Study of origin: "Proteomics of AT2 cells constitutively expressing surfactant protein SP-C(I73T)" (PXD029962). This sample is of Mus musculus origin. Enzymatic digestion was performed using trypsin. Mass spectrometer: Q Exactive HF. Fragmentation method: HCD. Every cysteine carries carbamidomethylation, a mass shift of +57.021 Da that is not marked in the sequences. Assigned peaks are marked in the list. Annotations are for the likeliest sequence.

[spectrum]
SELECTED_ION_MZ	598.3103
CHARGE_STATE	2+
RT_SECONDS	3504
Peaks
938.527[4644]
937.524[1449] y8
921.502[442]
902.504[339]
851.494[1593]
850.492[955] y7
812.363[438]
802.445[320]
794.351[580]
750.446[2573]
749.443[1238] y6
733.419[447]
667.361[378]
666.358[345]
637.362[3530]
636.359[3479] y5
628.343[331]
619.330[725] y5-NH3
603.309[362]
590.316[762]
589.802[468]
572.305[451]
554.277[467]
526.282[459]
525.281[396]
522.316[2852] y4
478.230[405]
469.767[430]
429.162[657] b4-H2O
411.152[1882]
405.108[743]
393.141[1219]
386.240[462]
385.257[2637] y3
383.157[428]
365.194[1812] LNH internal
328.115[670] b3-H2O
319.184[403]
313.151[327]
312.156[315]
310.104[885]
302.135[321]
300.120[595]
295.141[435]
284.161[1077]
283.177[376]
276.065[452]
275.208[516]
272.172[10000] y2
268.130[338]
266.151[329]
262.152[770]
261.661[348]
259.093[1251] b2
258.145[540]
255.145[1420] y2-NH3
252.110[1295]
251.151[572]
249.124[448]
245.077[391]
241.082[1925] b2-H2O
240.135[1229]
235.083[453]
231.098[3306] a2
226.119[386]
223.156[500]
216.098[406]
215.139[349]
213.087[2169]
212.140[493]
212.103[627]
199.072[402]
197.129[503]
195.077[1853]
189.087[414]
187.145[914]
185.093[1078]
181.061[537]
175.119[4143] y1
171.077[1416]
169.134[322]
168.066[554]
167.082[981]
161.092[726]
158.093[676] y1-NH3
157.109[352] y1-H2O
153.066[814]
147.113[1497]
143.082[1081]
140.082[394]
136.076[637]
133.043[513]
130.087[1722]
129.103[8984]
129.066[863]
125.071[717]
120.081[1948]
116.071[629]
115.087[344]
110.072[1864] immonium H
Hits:
#1 EESTLNHIPR | 0.99
Modified residues: none
Calculated monoisotopic mass: 1194.5993 Da
Share of listed intensity explained: 36%
Bond coverage: 8 of 9
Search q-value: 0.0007
Species: Mus musculus
Precursor neutral mass: 1194.606 Da
Stretches of unproven order: none